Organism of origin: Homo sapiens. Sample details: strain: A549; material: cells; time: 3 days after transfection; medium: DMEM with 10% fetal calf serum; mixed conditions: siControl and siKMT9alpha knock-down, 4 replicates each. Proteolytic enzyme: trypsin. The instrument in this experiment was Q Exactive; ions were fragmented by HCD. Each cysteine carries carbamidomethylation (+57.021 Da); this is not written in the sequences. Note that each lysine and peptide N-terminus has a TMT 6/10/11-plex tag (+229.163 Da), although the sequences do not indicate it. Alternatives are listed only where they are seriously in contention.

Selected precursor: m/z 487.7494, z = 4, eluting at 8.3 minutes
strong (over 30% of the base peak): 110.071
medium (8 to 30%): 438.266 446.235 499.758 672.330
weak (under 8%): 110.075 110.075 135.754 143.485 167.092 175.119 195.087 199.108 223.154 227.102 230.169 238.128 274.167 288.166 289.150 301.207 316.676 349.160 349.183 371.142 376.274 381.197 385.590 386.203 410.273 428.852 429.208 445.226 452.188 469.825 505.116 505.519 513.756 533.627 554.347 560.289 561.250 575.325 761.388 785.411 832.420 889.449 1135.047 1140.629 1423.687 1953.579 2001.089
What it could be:
1. AHHGEAGHHLPEPSSR, probability 0.99
Formula: C80[13C]4H127N28[15N]O25
Monoisotopic mass: 1946.9662 Da
Matched intensity: 80%
Backbone bonds with an ion: 13 of 15
Species: Homo sapiens
Measured neutral mass: 1946.968 Da
Residues whose order the peaks leave open: P11-E12
Explained peaks:
Imm-H 110.071
internal HG-CO 167.092
y(1) 175.119
internal HG 195.087
internal PE-CO 199.108
internal PE 227.102
whole tag 230.169
b(3)++ 288.166
b(1) 301.207
b(4)++ 316.676
y(3) 349.183
b(5)++ 381.197
a(2) 410.273
y(4)-NH3 429.208
b(2) 438.266
b(7)++ 445.226
y(4) 446.235
b(8)++ 513.756
b(3) 575.325
y(6) 672.330
b(5) 761.388
y(7) 785.411
b(6) 832.420
b(7) 889.449